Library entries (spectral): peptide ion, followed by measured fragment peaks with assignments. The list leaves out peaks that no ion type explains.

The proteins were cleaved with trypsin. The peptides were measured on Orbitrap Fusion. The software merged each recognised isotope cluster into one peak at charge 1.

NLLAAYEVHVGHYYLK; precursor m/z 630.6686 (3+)
102.055	138	imm. E
110.072	77	imm. H
129.102	257	y1-H2O
130.087	69	y1-NH3
136.076	375	imm. Y
147.113	152	y1
157.133	105	int(LA-CO)
185.129	88	int(LA)
199.181	91	int(LL-CO)
200.139	999	a2
227.176	77	int(LL)
228.135	458	b2
235.109	33	int(AY)
256.166	65	int(LAA)
260.196	88	y2
293.113	63	int(YE)
341.218	260	b3
435.186	46	int(AAYE)
506.264	45	b9++
775.394	74	b7
780.398	93	y6
879.469	116	y7
1016.531	137	y8
1115.591	56	y9
Estimated confidence: very strong, 99%

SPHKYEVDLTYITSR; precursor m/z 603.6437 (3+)
110.071	419	imm. H
136.076	992	imm. Y
157.097	150	a2
175.119	327	y1
185.092	83	b2
262.150	117	y2
363.201	640	y3
476.282	869	y4
639.345	999	y5
740.394	974	y6
968.495	153	y8
Estimated confidence: very strong, 99%

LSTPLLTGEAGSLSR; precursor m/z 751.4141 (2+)
173.129	110	a2
175.119	211	y1
183.113	117	b2-H2O
201.123	90	b2
216.098	496	int(AGS)
262.152	96	y2
284.160	142	b3-H2O
294.180	189	int(TPL-H2O)
312.191	98	int(TPL)
324.227	194	int(PLL)
329.183	55	int(AGSL)
425.275	151	int(TPLL)
519.295	77	y5
590.321	113	y6
600.830	147	y12++
642.349	117	y13-H2O++
776.389	510	y8
877.435	999	y9
990.512	774	y10
1103.585	63	y11
1200.659	348	y12
Estimated confidence: very strong, 99%